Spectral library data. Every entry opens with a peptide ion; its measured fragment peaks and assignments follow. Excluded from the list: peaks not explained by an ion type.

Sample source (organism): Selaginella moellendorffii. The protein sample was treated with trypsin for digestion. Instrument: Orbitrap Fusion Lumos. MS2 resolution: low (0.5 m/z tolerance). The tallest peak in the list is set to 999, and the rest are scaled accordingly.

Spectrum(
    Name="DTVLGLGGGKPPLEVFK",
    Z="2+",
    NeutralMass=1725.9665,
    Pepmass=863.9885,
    masses=np.array([706.85, 806.92, 829.75, 830.69, 855.34, 1014.81, 1071.89, 1110.99, 1128.93, 1129.91, 1241.92, 1299.01, 1300.00, 1434.11]),
    heights=np.array([362, 397, 999, 587, 303, 159, 248, 147, 646, 517, 121, 276, 235, 127]),
    ion=["y(14)++", "y(16)++", "y(7)", "y(7) M+1", "parent-H2O++", "y(9)", "y(10)", "y(11)-H2O", "y(11)", "y(11) M+1", "y(12)", "y(13)", "y(13) M+1", "b(15)"]
)
P(correct): 99%

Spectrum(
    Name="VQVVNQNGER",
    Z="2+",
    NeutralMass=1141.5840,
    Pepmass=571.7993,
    masses=np.array([228.16, 327.23, 398.36, 426.43, 475.46, 522.29, 563.09, 603.37, 668.64, 717.51, 718.59, 782.74, 816.59, 817.53, 915.71, 916.68]),
    heights=np.array([178, 276, 56, 142, 139, 100, 495, 82, 57, 697, 198, 73, 824, 320, 999, 490]),
    ion=["b(2)", "b(3)", "a(4)", "b(4)", "y(4)", "y(9)++ or b(5)-H2O", "parent-H2O++", "y(5)", "b(6)", "y(6)", "y(6) M+1", "b(7)", "y(7)", "y(7) M+1", "y(8)", "y(8) M+1"]
)
P(correct): 99%

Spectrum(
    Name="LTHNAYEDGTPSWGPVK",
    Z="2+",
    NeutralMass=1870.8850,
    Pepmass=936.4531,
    masses=np.array([537.46, 700.55, 770.55, 771.64, 829.82, 927.65, 928.73, 1043.76, 1084.74, 1102.75, 1103.69, 1172.78, 1173.83, 1335.92, 1336.99, 1406.97, 1408.08, 1521.09, 1522.04]),
    heights=np.array([108, 157, 493, 172, 999, 344, 384, 208, 97, 323, 148, 182, 128, 291, 152, 119, 106, 138, 130]),
    ion=["b(5)", "b(6)", "y(7)", "y(7) M+1", "y(15)++ or b(7)", "parent-H2O++", "y(9)", "y(10)", "b(10)-H2O", "b(10)", "b(10) M+1", "y(11)", "y(11) M+1", "y(12)", "y(12) M+1", "y(13)", "y(13) M+1", "y(14)", "y(14) M+1"]
)
P(correct): 99%

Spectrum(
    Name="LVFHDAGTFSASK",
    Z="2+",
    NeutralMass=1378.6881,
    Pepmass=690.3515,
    masses=np.array([497.40, 511.04, 584.59, 612.47, 681.68, 768.54, 769.54, 841.66, 883.61, 884.58, 1020.71, 1146.75, 1167.74, 1168.81]),
    heights=np.array([69, 427, 999, 109, 863, 212, 133, 59, 388, 271, 232, 77, 98, 87]),
    ion=["b(4)", "y(10)++", "y(11)++", "b(5)", "parent-H2O++", "y(8)", "y(8) M+1", "b(8)", "y(9)", "y(9) M+1", "y(10)", "b(11)", "y(11)", "y(11) M+1"]
)
P(correct): 99%

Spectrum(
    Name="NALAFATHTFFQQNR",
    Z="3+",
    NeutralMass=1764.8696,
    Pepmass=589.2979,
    masses=np.array([299.29, 370.32, 517.43, 539.57, 625.69, 692.51, 693.51, 699.26, 734.77, 791.34, 1074.71, 1075.80]),
    heights=np.array([86, 52, 22, 30, 97, 77, 28, 470, 999, 861, 22, 17]),
    ion=["b(3)", "b(4)", "b(5)", "y(8)++", "y(10)++", "y(5)", "y(5) M+1", "y(11)++", "y(12)++", "y(13)++", "b(10)", "b(10) M+1"]
)
P(correct): 99%